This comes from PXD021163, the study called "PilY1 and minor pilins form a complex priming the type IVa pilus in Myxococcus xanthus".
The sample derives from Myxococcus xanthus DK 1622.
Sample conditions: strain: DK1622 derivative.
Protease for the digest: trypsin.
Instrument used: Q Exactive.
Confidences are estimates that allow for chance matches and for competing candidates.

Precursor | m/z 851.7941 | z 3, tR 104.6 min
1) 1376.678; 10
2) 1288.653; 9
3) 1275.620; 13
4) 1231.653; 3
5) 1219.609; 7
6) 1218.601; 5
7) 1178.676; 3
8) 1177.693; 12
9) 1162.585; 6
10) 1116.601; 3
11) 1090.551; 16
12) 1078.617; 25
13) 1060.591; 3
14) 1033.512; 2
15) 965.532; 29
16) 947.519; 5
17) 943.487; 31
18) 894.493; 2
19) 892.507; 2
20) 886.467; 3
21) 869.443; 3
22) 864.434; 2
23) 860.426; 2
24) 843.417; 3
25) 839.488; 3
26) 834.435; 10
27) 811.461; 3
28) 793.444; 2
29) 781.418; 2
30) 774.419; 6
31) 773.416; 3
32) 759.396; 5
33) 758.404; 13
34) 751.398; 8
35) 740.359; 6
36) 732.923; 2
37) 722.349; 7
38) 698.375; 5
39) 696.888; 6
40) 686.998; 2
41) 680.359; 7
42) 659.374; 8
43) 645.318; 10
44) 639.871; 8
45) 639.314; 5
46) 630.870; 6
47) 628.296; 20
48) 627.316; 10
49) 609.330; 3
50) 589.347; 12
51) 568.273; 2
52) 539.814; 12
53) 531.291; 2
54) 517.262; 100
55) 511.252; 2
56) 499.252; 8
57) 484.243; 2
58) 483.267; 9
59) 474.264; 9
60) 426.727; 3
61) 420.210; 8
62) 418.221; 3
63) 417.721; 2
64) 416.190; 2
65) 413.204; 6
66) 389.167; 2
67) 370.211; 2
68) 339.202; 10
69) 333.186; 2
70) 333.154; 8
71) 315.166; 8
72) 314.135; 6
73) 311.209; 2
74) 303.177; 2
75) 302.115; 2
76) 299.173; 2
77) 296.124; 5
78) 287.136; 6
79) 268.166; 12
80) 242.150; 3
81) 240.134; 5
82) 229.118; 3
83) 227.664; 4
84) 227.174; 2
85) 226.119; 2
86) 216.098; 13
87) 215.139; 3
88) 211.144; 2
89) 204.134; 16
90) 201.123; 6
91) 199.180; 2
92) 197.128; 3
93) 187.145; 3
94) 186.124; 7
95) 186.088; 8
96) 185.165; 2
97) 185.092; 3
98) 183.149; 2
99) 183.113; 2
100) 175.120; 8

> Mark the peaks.
204.134  y2
420.210  y4
517.262  y5
645.318  y6
758.404  y7
886.467  y8
943.487  y9
1090.551  y10
1218.601  y12
1275.620  y13
1376.678  y14
268.166  b3
339.202  b4
751.398  b8
965.532  b10
1078.617  b11
1177.693  b12
186.124  y2-H2O
315.166  y3-H2O
499.252  y5-H2O
627.316  y6-H2O
628.296  y6-NH3
869.443  y8-NH3
834.435  b9-H2O
947.519  b10-H2O
1060.591  b11-H2O
311.209  a4
183.113  internal VT-H2O
185.092  internal PS
186.088  internal GQ
187.145  internal TL-CO
197.128  internal PV
199.180  internal LL-CO
201.123  internal VT
215.139  internal TL
216.098  internal TGG
226.119  internal QP
227.174  internal LL
229.118  internal EV
242.150  internal QL
287.136  internal TGGA
296.124  internal PSE-H2O
299.173  internal GQL
314.135  internal PSE
333.154  internal FGQ
370.211  internal QLQ
413.204  internal PSEV
1219.609  y12 isotope

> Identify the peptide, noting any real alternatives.
APVAPSEVTLLVTGGAFGQLQPSEGK
Reliability: 0.99

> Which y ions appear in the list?
y2, y4, y5, y6, y7, y8, y9, y10, y12, y13 and y14.

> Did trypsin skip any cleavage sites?
Count: 0.

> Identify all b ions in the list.
b3, b4, b8, b10, b11 and b12.